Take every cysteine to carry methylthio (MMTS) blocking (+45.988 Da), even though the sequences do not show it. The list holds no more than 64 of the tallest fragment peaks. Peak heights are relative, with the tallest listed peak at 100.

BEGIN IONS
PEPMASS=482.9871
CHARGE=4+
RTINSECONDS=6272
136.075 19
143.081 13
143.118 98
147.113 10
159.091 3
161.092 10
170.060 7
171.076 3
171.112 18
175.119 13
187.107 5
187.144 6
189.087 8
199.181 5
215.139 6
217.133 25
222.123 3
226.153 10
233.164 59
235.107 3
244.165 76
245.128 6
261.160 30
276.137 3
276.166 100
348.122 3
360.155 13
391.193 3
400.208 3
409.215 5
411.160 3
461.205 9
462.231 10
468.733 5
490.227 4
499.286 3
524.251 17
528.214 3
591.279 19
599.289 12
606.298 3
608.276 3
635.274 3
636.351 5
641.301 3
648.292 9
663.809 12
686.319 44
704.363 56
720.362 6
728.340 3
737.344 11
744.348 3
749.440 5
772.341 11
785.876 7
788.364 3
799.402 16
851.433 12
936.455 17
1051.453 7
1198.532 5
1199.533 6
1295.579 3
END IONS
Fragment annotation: 175.119 (y1 +R); 276.166 (y2 +T); 391.193 (y3 +D); 462.231 (y4 +A); 599.289 (y5 +H); 686.319 (y6 +S); 799.402 (y7 +I); 400.208 (y7 2+); 936.455 (y8 +H); 468.733 (y8 2+); 606.298 (y10 2+ +FQ); 663.809 (y11 2+ +D); 737.344 (y12 2+ +F); 785.876 (y13 2+ +P); 524.251 (y13 3+); 171.112 (b2 +GI); 728.340 (y12-H2O 2+); 143.118 (a2); 161.092 (internal ST-CO); 171.076 (internal ST-H2O); 189.087 (internal ST); 217.133 (internal PF-CO); 245.128 (internal PF); 360.155 (internal PFD); 411.160 (internal SHAD); 461.205 (internal TPFD); 772.341 (internal PFDFQH)
Best hit: GISTPFDFQHISHADTR 0.99
Mods: none; Monoisotopic mass: 1927.9177 Da; Precursor error: +0.8 ppm; Intensity explained: 53%; Bond coverage: 13 of 16; From protein: GTPase-interacting component 2 (GIC2, Q06648); Observed mass: 1927.919 Da

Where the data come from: The sample comes from Saccharomyces cerevisiae. The protease here was trypsin. These spectra were measured on Q Exactive.